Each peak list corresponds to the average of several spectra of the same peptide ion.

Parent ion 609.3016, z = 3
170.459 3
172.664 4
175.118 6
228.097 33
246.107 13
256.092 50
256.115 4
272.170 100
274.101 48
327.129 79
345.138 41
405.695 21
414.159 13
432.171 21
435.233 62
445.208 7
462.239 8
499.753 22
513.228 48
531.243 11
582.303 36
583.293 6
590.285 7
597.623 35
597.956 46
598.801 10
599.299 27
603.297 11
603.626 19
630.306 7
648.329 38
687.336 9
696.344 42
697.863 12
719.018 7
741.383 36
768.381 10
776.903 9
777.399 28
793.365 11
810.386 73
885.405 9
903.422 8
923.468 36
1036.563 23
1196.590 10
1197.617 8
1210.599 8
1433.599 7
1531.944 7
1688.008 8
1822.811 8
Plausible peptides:
1. SGT[Formyl]ASVVC[Carbamidomethyl]LLNNFYPR [tentative]
2. S[Formyl]GTASVVC[Carbamidomethyl]LLNNFYPR [tentative]
3. [Formyl]-SGTASVVC[Carbamidomethyl]LLNNFYPR [doubtful]
Matched peaks, assuming the first: 175.12: y1, 246.11: a3, 256.09: b3-H2O, 272.17: y2, 274.10: b3, 327.13: b4-H2O, 345.14: b4, 405.70: y6++, 414.16: b5-H2O, 432.17: b5, 435.23: y3, 462.24: y7++, 513.23: b6-H2O, 531.24: b6, 582.30: y4, 590.29: y9-NH3++, 598.80: y9++, 603.30: parent-H2O+++, 603.63: parent-NH3+++, 630.31: b7, 648.33: y10++, 696.34: y5, 697.86: y11++, 741.38: y12++, 768.38: y13-NH3++, 776.90: y13++, 793.37: y6-NH3, 810.39: y6, 885.41: b9-H2O, 903.42: b9, 923.47: y7, 1036.56: y8, 1196.59: y9

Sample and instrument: Note that fragmentation was by HCD.